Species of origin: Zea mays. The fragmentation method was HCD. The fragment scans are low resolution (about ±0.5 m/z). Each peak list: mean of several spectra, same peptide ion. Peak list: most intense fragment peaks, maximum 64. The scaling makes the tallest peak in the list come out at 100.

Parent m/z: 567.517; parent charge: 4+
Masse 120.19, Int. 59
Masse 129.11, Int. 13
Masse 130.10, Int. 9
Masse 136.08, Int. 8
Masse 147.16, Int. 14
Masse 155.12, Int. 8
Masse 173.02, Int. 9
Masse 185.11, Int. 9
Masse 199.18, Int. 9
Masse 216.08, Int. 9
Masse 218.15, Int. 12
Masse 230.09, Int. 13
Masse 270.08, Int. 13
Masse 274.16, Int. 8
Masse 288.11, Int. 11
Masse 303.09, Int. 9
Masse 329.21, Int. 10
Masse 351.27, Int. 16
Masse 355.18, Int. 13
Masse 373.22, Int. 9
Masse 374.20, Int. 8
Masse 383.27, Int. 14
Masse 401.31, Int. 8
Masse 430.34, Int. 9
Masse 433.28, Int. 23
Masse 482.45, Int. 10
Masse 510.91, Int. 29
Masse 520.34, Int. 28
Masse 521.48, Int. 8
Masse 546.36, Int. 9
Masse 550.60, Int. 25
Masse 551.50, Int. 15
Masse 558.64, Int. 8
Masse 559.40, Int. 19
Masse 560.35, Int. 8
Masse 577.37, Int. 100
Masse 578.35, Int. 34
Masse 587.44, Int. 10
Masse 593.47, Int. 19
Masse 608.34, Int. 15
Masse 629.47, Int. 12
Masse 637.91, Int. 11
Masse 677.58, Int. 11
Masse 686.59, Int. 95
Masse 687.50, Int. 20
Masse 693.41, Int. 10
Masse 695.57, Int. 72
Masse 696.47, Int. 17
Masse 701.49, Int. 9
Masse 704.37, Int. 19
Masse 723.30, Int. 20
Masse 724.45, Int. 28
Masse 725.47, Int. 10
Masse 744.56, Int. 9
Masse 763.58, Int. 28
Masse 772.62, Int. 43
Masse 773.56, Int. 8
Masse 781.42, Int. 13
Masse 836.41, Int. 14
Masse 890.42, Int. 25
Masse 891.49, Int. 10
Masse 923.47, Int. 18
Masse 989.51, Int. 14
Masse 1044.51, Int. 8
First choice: ESALVWHHQDADPGFGSSQAK
How sure: 0.99
Could also be: none
Modified residues: none | Monoisotopic mass: 2266.0403 Da | Explained intensity: 53% | Bond coverage: 11 of 20
Peaks accounted for: 120.19 imm(F), 147.16 y1, 199.18 b2-H2O, 218.15 y2, 288.11 b3, 329.21 y3-NH3, 373.22 a4, 383.27 b4-H2O, 401.31 b4, 433.28 y4, 520.34 y5, 521.48 y5 isotope, 577.37 y6, 578.35 y6 isotope, 593.47 b10-H2O 2+, 637.91 b11 2+, 686.59 b12-H2O 2+ or b6, 695.57 b12 2+, 724.45 y7, 725.47 y7 isotope, 772.62 b14 2+, 781.42 y8